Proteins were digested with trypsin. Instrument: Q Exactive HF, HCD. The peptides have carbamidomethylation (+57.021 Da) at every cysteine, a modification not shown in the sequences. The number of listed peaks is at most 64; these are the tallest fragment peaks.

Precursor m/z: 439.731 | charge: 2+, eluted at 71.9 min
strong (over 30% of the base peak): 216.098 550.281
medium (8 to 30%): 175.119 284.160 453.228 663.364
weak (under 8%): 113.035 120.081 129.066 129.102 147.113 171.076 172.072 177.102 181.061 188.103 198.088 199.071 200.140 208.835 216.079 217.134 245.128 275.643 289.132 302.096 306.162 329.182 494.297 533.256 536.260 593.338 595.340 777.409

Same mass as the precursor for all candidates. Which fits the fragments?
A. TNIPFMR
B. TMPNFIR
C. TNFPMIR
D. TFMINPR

Answer: A

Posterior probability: 99%
Annotation: 120.081 -> imm. F; 175.119 -> y1; 188.103 -> a2; 198.088 -> b2-H2O; 199.071 -> b2-NH3; 216.098 -> b2; 217.134 -> internal-PF-CO; 245.128 -> internal-PF; 275.643 -> y4(2+); 289.132 -> y2-NH3; 306.162 -> y2; 329.182 -> b3; 453.228 -> y3; 533.256 -> y4-NH3; 550.281 -> y4; 663.364 -> y5; 777.409 -> y6